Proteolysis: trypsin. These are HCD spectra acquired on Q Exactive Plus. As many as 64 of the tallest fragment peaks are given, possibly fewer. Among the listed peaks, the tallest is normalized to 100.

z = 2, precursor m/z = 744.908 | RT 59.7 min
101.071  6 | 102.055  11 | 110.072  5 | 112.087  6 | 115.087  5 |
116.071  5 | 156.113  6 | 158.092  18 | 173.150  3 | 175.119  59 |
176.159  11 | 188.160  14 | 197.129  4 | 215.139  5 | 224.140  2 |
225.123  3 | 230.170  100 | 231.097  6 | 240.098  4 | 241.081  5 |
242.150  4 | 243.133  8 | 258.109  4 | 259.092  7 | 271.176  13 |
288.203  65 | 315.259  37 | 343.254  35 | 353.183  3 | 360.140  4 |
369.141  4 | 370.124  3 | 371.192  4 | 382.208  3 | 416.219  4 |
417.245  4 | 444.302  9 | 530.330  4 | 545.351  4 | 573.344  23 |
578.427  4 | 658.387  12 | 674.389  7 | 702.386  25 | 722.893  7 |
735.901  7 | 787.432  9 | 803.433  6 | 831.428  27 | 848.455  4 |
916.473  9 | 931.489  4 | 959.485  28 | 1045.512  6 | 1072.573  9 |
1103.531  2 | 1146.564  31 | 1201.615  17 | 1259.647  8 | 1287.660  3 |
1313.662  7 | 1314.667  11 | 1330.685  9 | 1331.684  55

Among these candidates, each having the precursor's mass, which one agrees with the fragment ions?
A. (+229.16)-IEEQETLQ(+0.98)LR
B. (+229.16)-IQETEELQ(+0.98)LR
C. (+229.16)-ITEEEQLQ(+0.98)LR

C, sequence (+229.16)-ITEEEQLQ(+0.98)LR.

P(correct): 99%
Fragment assignments:
ion	m/z
imm(Q)	101.071
imm(E)	102.055
imm(R-17)	112.087
y1-17	158.092
y1	175.119
LQ(+0.98)-28 internal	215.139
whole tag	230.170
TE internal	231.097
EQ-18 internal	240.098
EE-18 internal	241.081
QL internal	242.150
LQ(+0.98) internal	243.133
EQ internal	258.109
EE internal	259.092
y2-17	271.176
y2	288.203
a1	315.259
b1	343.254
EQL-18 internal	353.183
TEE internal	360.140
EQL internal	371.192
y3	417.245
b2	444.302
y4	530.330
a3	545.351
b3	573.344
y5	658.387
a4	674.389
b4	702.386
p-18(2+)	735.901
y6	787.432
a5	803.433
b5	831.428
y7	916.473
a6	931.489
b6	959.485
y8	1045.512
b7	1072.573
y9	1146.564
b8	1201.615